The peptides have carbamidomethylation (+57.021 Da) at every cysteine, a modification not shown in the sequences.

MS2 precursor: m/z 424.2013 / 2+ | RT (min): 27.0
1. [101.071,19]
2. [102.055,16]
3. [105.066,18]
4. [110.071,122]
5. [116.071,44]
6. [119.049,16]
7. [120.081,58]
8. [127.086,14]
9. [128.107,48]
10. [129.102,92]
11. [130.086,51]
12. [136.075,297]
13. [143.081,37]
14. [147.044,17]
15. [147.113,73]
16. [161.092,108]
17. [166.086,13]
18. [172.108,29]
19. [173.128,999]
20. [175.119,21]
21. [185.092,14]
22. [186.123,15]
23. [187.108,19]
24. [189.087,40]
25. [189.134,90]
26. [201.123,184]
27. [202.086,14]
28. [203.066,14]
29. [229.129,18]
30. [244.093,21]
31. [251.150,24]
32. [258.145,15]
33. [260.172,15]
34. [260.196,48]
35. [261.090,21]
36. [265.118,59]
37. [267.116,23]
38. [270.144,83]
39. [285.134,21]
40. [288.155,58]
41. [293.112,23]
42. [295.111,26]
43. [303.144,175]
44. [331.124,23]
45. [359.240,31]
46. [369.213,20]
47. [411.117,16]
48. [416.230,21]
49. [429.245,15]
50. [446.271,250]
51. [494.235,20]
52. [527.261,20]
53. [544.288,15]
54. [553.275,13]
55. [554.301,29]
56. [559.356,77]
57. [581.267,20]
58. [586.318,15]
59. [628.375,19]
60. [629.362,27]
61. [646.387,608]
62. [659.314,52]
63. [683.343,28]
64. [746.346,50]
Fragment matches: 101.071 (immonium Q), 110.071 (immonium H), 120.081 (immonium F), 161.092 (a2), 166.086 (y1), 189.087 (b2), 285.134 (y2-H2O), 303.144 (y2), 416.230 (y3), 527.261 (y4-NH3), 544.288 (y4), 659.314 (y5), 746.346 (y6)
Shortlist:
#1 TSDQIHF: highly likely, 95%
Elemental formula: C37H54N10O13; Precursor mass error: +1.0 ppm; Matched intensity: 16%; Cleavages seen: 6 of 6; Termini: one end was not made by the enzyme

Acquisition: Organisms in this study: Homo sapiens and Mycobacterium tuberculosis H37Rv. The sample: material: exhaled breath condensate; extract: total protein, trypsin digest. enzyme=trypsin. Run on Q Exactive HF-X.